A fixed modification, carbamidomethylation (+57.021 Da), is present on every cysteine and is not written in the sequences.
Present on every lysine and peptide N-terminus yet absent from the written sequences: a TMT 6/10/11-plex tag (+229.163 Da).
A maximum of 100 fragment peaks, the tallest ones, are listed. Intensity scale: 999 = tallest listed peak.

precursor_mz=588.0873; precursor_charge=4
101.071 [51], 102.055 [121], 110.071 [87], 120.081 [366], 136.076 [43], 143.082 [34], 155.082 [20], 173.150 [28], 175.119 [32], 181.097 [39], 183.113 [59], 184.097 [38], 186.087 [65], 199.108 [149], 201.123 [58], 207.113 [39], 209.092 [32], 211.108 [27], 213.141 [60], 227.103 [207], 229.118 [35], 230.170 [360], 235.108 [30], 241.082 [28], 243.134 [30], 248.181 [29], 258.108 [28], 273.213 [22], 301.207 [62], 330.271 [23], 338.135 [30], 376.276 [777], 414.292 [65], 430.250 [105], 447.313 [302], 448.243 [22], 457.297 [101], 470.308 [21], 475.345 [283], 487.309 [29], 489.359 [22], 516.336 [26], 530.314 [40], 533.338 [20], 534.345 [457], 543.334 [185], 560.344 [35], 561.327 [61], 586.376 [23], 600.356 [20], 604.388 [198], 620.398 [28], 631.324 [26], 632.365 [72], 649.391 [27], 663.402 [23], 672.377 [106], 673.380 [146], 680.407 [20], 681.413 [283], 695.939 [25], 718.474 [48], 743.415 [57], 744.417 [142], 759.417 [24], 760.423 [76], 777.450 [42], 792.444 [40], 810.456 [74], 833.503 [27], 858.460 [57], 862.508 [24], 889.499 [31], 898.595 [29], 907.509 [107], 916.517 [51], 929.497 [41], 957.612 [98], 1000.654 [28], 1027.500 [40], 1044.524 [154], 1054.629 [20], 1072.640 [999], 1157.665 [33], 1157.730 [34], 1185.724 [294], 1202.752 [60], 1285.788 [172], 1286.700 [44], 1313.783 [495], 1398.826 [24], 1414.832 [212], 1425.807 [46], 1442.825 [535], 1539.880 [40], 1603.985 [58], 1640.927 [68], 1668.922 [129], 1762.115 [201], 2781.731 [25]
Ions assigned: 376.276 y1 +K, 447.313 y2 +A, 534.345 y3 +S, 681.413 y4 +F, 810.456 y5 +E, 907.509 y6 +P, 301.207 b1 +A, 430.250 b2 +E, 543.334 b3 +L, 600.356 b4 +G, 957.612 b5 +K, 1072.640 b6 +D, 1185.724 b7 +L, 1313.783 b8 +Q, 1442.825 b9 +E, 1539.880 b10 +P, 1668.922 b11 +E, 516.336 y3-H2O, 663.402 y4-H2O, 792.444 y5-H2O, 889.499 y6-H2O, 470.308 b5-H2O²⁺, 1054.629 b6-H2O, 1425.807 b9-NH3, 273.213 a1, 1157.730 a7, 1285.788 a8, 1414.832 a9, 1640.927 a11, 199.108 internal EP-CO, 201.123 internal DL-CO, 207.113 internal FS-CO, 209.092 internal EP-H2O, 227.103 internal EP, 229.118 internal DL, 235.108 internal FS, 243.134 internal EL, 258.108 internal QE, 530.314 internal GKD, 586.376 internal KDL, 101.071 immonium Q, 102.055 immonium E, 120.081 immonium F, 230.170 tag ion
Sequence: AELGKDLQEPEFSAK (0.99)
Mods: only the fixed ones
Theoretical neutral mass: 2348.3196 Da
Precursor error: +0.2 ppm
Matched intensity: 69%
Bonds covered: 14 of 14
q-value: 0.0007
Species: Homo sapiens
Observed mass: 2348.320 Da

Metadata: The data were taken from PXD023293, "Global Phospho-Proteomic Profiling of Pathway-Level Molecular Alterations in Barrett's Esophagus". Sample source (organism): Homo sapiens. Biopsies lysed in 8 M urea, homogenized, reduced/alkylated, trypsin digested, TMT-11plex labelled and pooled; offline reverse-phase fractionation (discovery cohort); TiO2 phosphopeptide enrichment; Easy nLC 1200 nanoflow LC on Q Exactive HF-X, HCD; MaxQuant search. Proteins were digested with trypsin. Measurements were performed with Q Exactive HF-X as the instrument. Fragments with a clear isotope pattern were recalculated as singly charged ions.